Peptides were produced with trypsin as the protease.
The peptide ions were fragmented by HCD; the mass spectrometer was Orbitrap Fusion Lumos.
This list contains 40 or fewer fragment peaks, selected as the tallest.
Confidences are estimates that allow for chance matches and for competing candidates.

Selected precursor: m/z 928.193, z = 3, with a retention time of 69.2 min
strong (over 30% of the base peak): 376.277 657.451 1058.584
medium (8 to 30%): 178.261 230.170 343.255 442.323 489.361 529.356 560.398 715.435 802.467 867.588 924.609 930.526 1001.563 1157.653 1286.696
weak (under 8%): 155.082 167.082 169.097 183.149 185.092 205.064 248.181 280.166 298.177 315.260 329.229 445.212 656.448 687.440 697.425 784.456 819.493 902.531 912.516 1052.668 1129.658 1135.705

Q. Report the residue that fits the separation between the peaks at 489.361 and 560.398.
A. The gap is 71.037, which matches alanine (A), residue mass 71.037.

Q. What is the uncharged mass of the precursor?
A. 2781.557 Da; that is (m/z − 1.00728) times 3.

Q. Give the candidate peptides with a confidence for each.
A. {"[TMT6plex]-IVSWSQAGVEPSIM[Oxidation]GAGPIPAIK[TMT6plex]": "high, 99%"}

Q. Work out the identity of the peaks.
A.
| m/z | ion |
|---|---|
| 155.082 | GP internal |
| 167.082 | PS-H2O internal |
| 169.097 | PA internal |
| 185.092 | PS internal |
| 205.064 | M[Oxidation]G internal |
| 230.170 | cleaved tag |
| 280.166 | PSI-H2O internal |
| 298.177 | PSI internal |
| 315.260 | a1 |
| 329.229 | y4++ |
| 343.255 | b1 |
| 376.277 | y1 |
| 442.323 | b2 |
| 445.212 | PSIM[Oxidation] internal |
| 489.361 | y2 |
| 529.356 | b3 |
| 560.398 | y3 |
| 657.451 | y4 |
| 687.440 | a4 |
| 697.425 | b4-H2O |
| 715.435 | b4 |
| 784.456 | b5-H2O |
| 802.467 | b5 |
| 867.588 | y6 |
| 902.531 | a6 |
| 912.516 | b6-H2O |
| 924.609 | y7 |
| 930.526 | b6 |
| 1001.563 | b7 |
| 1052.668 | y9 |
| 1058.584 | b8 |
| 1129.658 | a9 |
| 1135.705 | y10-CH4SO |
| 1157.653 | b9 |
| 1286.696 | b10 |

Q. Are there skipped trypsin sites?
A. Zero.

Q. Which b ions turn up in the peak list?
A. b1, b2, b3, b4, b5, b6, b7, b8, b9 and b10.

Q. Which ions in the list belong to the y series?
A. y1, y2, y3, y4, y6, y7 and y9.